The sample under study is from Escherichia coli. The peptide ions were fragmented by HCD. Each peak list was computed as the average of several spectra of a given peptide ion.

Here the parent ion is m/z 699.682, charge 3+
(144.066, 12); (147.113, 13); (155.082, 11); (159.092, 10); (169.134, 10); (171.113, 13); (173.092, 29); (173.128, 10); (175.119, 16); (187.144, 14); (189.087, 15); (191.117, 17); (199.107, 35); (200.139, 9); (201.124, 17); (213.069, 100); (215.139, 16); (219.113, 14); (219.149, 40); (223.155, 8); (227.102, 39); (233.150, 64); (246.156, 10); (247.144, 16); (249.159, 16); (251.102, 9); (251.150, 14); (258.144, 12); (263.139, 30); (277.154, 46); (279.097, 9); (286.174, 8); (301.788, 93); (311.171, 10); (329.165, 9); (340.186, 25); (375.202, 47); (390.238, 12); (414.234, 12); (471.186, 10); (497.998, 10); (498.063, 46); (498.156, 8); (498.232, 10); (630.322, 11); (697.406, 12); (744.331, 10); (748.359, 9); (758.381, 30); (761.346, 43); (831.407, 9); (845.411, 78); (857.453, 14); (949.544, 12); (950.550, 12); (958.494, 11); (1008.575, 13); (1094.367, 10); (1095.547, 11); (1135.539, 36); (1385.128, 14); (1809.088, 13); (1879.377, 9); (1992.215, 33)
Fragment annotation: 233.150: y2; 247.144: b2; 375.202: b3; 630.322: b6; 758.381: b7; 857.453: b8; 1135.539: b10; 215.139: y2-H2O; 286.174: y3-H2O; 414.234: y5-H2O; 831.407: y9-H2O; 219.149: a2; 258.144: int(SLG)
Sequence: FVQPGTQVYDLGC(+57.02)SLGAATL
Estimated confidence: 0.90
PTMs: carbamidomethylation on C13; Elemental formula: C93H145N23O30S; Calculated monoisotopic mass: 2096.0248 Da; Intensity explained: 23%; Protein match: Carboxy-S-adenosyl-L-methionine synthase (cmoA, P76290); Residues: 53-72; Order not shown by the fragments: F1-V2, P4-T6, Y9-D10, L11-A18, T19-L20